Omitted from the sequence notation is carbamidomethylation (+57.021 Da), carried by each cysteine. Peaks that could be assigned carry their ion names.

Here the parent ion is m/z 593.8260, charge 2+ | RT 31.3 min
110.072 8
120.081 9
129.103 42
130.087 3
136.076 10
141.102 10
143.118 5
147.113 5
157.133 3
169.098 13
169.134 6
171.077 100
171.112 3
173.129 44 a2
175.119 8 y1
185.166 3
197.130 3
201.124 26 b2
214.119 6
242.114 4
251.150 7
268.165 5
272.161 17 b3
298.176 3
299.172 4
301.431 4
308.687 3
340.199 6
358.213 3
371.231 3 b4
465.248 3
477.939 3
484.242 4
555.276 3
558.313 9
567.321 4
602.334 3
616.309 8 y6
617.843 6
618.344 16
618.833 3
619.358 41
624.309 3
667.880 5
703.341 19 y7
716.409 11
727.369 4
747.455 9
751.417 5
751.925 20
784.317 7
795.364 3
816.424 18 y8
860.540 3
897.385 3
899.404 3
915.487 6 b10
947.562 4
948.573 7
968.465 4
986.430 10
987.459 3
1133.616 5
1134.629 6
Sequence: SLAVLSGSEAPR (secure, 99%)
PTMs: none | Molecular formula: C50H87N15O18 | Calculated mass: 1185.6354 Da | Error: +1.8 ppm | Cleavages seen: 7 of 11 | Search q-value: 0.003 | Protein match: Alpha-mannosidase (man2b1, A0A8M2BH83) | Location: 460-471 | Taxon: Danio rerio | Precursor neutral mass: 1185.637 Da | Residues whose order the peaks leave open: S1-L2, G7-A10

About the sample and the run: In terms of species, the sample is from Danio rerio. Experimental condition: material: gastrointestinal tract. Protein digestion was performed with trypsin. Tandem mass spectra were obtained on Q Exactive HF by means of HCD fragmentation.